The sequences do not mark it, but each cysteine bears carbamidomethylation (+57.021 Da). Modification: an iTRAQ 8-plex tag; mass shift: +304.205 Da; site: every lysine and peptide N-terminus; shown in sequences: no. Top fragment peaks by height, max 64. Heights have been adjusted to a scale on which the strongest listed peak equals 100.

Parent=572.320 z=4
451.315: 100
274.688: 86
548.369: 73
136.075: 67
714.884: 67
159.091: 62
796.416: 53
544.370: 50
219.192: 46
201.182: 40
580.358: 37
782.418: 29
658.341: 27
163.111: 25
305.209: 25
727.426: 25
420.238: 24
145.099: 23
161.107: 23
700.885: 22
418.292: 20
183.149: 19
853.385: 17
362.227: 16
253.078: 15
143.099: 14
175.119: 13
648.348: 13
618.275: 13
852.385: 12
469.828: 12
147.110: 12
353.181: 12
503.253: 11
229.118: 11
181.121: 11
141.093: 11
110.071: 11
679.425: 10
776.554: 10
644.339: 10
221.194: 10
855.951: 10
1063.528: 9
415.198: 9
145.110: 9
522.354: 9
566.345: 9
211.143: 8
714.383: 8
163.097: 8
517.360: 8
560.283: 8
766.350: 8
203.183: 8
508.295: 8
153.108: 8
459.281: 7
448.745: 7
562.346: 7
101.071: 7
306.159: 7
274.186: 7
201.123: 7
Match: DIDGEERPVLYFPK (0.99)
Mods: only the fixed ones | Formula: C91[13C]14H164N24[15N]2O30 | Monoisotopic mass: 2285.2517 Da | Cleavages seen: 8 of 13 | Precursor neutral mass: 2285.251 Da | Order taken from the database: I2-D3, G4-R7, P8-V9
Fragment ions: {"136.075": "Imm-Y", "274.688": "y2^2+", "420.238": "b1", "451.315": "y1", "548.369": "y2", "560.283": "b7^2+", "648.348": "b3", "658.341": "b9^2+", "714.884": "b10^2+", "796.416": "b11^2+"}

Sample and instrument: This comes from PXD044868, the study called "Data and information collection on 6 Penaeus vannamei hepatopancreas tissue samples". The sample is from Penaeus vannamei. Sample details: material: hepatopancreas; treatment: white spot syndrome virus infection; time: 12 h post infection. Protein cleavage by trypsin. Recorded on Q Exactive HF.